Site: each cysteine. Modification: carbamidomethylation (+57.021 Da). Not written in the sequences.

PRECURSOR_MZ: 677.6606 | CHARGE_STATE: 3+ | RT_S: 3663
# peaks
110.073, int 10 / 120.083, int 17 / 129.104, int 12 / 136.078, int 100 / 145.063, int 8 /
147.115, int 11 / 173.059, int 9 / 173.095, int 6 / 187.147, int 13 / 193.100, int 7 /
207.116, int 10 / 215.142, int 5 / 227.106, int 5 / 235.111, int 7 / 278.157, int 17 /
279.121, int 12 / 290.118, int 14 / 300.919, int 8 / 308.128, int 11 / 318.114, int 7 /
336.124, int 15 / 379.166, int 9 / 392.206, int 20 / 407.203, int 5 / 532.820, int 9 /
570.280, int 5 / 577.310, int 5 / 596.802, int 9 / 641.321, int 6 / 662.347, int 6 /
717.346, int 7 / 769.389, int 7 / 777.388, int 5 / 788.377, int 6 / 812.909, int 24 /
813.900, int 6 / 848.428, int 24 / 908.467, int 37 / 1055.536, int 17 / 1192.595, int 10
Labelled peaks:
147.115  y1+ +K
278.157  y2+ +M
407.203  y3+ +E
577.310  y5+ +AV
908.467  y8+ +PSF
1055.536  y9+ +F
1192.595  y10+ +H
596.802  y10++
769.389  y13++ +TLM
812.909  y14++ +S
848.428  y15++ +A
173.059  b2+ +N[Deamidated]G
336.124  b3+ +Y
129.104  y1-H2O+
318.114  b3-H2O+
145.063  a2+
308.128  a3+
187.147  internal TL-CO
207.116  internal YA-CO
215.142  internal TL
235.111  internal YA
379.166  internal GYAS
110.073  immonium H
120.083  immonium F
136.078  immonium Y
Possible identities:
- N[Deamidated]GYASTLMHFPSFAVEMK (prob. 0.98)
Modifications: deamidation on N1; Molecular formula: C92H135N21O27S2; Error: +15.8 ppm; Matched intensity: 77%; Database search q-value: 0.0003

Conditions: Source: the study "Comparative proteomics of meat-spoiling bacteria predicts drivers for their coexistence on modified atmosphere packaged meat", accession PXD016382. Recorded for this sample: material: bacterial cells; medium: meat simulation medium; time: exponential growth phase. Digestion: trypsin. The fragmentation method was HCD, and the measurements were made on Q Exactive HF-X.